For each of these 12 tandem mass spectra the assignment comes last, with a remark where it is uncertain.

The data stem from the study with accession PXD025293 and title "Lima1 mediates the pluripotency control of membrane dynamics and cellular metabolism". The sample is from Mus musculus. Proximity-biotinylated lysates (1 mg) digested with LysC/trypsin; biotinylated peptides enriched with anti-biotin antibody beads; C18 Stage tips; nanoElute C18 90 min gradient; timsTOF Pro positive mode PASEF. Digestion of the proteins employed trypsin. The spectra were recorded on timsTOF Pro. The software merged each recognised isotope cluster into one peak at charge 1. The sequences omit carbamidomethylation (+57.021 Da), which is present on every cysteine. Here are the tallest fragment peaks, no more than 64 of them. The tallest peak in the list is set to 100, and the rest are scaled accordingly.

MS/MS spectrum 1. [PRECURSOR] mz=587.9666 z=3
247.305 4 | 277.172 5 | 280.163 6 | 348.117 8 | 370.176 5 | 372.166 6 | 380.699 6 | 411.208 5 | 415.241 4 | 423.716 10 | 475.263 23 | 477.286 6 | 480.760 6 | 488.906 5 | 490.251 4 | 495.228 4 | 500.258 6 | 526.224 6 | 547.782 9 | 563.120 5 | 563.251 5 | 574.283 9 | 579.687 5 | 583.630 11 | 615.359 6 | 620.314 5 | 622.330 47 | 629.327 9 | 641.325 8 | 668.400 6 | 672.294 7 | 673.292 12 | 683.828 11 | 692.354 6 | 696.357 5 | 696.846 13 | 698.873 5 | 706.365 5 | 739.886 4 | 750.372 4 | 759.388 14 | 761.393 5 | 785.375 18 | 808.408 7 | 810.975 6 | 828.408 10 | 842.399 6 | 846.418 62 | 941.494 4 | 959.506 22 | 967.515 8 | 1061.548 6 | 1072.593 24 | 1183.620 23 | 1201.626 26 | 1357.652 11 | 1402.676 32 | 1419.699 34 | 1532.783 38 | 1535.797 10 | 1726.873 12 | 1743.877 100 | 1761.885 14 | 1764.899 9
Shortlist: unknown

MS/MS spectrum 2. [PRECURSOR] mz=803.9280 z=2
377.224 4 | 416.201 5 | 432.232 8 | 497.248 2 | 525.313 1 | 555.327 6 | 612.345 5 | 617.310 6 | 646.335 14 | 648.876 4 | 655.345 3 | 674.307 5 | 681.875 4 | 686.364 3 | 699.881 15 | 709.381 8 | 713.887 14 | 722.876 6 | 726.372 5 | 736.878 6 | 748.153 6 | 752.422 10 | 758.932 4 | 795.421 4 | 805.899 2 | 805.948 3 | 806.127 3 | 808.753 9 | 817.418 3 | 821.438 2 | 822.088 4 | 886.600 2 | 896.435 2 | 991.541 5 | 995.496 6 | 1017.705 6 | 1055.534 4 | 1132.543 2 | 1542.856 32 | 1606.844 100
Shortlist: none found

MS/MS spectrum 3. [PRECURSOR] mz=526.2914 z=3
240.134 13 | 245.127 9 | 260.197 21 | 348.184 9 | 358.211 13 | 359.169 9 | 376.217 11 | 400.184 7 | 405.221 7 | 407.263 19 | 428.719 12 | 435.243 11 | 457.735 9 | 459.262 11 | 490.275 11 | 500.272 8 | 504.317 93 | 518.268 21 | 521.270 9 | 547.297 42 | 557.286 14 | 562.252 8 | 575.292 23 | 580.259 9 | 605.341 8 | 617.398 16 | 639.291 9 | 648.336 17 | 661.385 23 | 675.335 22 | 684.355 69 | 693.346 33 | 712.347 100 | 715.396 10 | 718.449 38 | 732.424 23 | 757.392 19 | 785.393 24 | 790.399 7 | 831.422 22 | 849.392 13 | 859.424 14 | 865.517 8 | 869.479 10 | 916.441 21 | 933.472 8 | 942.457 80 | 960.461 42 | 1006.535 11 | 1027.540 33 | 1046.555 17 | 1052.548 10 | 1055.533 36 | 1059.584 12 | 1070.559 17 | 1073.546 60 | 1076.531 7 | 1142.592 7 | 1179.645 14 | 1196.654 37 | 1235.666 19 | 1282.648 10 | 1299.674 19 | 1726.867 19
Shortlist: {"MVAFPWEVLPFLK": "50%"}
Ions assigned: 260.197 y2, 358.211 int LPF, 407.263 y3, 504.317 y4, 617.398 y5, 942.457 b8-H2O, 960.461 b8, 1055.533 b9-H2O, 1073.546 b9

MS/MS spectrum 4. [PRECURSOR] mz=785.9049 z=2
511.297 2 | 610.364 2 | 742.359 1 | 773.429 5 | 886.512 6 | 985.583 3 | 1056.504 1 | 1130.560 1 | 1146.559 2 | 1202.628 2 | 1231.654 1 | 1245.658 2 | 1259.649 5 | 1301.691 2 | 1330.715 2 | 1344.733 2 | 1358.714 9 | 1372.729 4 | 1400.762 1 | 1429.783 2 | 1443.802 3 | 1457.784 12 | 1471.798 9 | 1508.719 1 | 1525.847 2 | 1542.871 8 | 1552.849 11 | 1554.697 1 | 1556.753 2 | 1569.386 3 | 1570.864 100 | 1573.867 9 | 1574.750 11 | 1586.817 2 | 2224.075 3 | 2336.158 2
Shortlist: unknown

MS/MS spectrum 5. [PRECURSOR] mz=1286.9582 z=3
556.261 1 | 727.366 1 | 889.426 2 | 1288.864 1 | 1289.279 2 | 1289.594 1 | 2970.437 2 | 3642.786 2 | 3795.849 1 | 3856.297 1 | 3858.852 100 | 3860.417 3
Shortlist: {"DTPELVAYPLPQASSSYM(ox)HGGSPSGSVVM(ox)VSGLHQLK": "60%"}
Ions assigned: 556.261 b5, 889.426 b8, 2970.437 y29, 3642.786 y35, 3858.852 parent

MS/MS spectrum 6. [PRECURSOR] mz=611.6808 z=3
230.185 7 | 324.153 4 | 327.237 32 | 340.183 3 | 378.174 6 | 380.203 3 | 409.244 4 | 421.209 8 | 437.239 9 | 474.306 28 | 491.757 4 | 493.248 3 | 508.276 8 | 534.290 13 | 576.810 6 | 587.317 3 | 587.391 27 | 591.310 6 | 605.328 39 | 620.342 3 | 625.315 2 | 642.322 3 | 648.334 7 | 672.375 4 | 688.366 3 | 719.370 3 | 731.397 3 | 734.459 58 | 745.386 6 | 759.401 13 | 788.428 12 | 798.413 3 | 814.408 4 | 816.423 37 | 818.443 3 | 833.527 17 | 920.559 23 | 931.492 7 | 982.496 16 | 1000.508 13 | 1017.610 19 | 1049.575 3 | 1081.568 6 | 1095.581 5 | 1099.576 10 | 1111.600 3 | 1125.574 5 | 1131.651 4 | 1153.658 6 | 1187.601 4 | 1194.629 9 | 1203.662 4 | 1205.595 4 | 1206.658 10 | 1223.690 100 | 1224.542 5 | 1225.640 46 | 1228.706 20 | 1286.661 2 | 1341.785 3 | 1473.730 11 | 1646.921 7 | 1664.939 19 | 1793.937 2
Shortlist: not identified

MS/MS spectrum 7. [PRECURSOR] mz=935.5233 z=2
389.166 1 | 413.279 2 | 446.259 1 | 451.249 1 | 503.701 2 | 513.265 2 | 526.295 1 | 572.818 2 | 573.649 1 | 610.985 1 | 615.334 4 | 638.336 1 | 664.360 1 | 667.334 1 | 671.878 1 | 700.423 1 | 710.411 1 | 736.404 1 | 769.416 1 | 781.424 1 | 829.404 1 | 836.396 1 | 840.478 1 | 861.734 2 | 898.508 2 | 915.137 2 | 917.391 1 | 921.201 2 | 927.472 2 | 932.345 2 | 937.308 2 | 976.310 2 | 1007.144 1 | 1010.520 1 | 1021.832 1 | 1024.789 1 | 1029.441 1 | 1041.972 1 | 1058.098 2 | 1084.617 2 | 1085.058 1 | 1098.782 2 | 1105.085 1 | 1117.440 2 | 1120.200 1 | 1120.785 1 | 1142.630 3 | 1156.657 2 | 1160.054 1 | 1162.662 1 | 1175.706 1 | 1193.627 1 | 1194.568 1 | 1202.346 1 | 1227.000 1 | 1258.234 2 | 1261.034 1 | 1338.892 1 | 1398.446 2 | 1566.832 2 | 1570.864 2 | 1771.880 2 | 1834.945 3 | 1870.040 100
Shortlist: {"SVILDSLPHPYAIAVFK": "45%"}
Ions assigned: 413.279 b4, 615.334 b6, 638.336 b12-H2O^2, 671.878 y12^2, 710.411 b7-H2O, 1142.630 y10, 1570.864 y14, 1870.040 parent

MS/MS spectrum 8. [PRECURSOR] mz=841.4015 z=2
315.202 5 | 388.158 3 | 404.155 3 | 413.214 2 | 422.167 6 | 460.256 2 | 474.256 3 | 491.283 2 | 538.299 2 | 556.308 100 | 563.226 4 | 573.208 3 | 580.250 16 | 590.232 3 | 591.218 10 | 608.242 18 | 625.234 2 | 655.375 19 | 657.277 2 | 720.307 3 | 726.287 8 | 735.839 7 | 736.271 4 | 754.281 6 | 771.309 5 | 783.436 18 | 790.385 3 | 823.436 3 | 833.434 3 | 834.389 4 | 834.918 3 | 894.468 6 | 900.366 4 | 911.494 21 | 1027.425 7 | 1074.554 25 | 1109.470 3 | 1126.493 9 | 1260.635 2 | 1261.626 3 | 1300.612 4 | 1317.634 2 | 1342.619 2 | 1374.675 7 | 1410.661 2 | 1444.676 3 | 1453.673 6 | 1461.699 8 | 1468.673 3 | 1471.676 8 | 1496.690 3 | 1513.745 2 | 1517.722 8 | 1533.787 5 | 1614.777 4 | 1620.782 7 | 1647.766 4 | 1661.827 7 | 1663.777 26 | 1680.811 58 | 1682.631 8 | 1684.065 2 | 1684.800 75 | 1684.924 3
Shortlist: unknown

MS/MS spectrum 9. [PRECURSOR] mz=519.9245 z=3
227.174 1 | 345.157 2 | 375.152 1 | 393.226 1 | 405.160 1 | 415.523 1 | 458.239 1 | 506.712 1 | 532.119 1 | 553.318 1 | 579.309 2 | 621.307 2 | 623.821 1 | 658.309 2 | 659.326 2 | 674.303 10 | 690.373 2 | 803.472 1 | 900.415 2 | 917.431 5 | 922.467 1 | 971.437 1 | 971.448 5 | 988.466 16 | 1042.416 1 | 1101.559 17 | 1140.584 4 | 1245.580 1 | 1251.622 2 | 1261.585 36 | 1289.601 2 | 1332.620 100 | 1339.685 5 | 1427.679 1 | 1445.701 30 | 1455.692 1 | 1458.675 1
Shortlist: no reliable match

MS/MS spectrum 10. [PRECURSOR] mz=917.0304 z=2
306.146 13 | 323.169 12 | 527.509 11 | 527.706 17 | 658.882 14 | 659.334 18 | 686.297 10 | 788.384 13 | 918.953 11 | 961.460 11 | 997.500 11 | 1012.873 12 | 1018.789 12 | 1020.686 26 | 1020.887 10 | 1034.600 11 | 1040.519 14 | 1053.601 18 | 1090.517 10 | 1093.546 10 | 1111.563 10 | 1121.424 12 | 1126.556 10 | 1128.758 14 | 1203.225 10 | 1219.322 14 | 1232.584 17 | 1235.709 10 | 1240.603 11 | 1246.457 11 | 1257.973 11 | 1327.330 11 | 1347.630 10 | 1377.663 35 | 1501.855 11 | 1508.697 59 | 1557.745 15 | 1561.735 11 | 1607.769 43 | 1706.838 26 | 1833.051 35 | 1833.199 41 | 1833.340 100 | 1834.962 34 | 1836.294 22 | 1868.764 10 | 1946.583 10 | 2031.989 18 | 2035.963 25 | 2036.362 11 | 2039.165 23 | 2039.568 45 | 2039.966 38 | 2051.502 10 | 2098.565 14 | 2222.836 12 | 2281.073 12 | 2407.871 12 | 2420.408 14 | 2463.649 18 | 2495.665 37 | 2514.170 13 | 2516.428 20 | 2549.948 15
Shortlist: no reliable match

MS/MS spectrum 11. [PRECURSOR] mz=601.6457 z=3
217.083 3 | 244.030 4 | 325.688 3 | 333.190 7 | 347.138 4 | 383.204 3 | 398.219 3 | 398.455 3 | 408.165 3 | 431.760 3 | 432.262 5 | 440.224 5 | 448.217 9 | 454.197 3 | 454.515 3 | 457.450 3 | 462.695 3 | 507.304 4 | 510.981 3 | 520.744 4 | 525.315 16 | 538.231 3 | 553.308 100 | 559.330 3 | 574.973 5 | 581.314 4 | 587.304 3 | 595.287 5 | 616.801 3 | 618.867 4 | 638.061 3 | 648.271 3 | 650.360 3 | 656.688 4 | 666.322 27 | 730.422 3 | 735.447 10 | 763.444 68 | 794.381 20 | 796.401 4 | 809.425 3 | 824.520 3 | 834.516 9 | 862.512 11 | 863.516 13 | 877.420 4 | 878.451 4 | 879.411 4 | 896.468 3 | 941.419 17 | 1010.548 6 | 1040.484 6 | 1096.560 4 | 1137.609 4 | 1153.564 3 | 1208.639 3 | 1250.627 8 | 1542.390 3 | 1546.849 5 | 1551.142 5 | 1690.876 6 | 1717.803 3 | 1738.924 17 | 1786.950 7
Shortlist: none found

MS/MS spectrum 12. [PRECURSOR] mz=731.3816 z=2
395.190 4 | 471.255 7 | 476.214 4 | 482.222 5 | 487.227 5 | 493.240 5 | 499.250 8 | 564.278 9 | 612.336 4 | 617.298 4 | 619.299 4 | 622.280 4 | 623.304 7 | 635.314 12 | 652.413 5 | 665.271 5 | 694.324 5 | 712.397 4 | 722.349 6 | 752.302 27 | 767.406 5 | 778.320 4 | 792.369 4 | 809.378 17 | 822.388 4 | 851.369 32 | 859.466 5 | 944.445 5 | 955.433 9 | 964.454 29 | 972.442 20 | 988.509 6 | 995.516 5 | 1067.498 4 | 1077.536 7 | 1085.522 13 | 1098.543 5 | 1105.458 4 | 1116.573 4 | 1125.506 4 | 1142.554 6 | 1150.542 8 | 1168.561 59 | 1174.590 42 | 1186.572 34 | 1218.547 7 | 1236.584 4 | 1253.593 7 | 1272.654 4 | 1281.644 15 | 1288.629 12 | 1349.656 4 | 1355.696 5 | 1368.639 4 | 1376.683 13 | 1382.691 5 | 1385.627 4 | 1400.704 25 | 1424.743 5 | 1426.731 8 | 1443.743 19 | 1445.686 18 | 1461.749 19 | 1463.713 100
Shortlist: none found